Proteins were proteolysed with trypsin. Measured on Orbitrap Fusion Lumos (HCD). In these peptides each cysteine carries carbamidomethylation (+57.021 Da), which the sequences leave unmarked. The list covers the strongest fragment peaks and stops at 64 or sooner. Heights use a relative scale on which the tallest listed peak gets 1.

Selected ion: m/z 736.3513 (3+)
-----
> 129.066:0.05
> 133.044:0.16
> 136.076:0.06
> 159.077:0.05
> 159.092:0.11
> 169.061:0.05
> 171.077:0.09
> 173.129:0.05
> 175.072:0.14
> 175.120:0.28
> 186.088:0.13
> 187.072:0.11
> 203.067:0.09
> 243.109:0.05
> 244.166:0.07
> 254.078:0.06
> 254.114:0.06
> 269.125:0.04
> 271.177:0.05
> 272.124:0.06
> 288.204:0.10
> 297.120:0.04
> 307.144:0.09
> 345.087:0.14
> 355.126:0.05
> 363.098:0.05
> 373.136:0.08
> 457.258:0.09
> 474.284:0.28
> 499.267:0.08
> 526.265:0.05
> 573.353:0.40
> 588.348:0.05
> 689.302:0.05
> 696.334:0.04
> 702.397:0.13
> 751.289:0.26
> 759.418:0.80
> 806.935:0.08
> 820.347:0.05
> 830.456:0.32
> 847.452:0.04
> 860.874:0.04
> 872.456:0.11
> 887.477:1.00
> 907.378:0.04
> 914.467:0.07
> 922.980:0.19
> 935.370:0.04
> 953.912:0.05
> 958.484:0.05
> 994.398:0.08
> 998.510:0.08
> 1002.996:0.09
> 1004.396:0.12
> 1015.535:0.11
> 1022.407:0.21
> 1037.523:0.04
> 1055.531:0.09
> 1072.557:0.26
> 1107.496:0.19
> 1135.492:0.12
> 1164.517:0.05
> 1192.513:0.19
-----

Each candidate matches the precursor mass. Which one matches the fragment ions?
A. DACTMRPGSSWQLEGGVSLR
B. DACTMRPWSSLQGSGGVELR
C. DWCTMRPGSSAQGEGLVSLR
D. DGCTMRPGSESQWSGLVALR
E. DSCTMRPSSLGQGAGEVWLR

E fits best.

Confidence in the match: confident, 99%
Ions assigned: 129.066 (int. GA), 133.044 (imm C(cam)), 159.077 (int. GE-28), 159.092 (imm W), 169.061 (int. GE-18), 175.072 (a2), 175.120 (y1), 186.088 (int. GQ), 187.072 (int. GE), 203.067 (b2), 243.109 (int. GQG), 254.114 (int. PSS-18), 271.177 (y2-17), 272.124 (int. PSS), 288.204 (y2), 345.087 (b3-18), 363.098 (b3), 457.258 (y3-17), 474.284 (y3), 499.267 (y9-18^2+), 573.353 (y4), 689.302 (b13^2+), 702.397 (y5), 751.289 (b6), 759.418 (y6), 806.935 (y15^2+), 830.456 (y7), 872.456 (y16^2+), 887.477 (y8), 907.378 (a8), 914.467 (y17-17^2+), 922.980 (y17^2+), 935.370 (b8), 998.510 (y9-17), 1002.996 (y18^2+), 1004.396 (b9-18), 1015.535 (y9), 1022.407 (b9), 1055.531 (y10-17), 1072.557 (y10), 1107.496 (a10), 1135.492 (b10), 1164.517 (a11), 1192.513 (b11)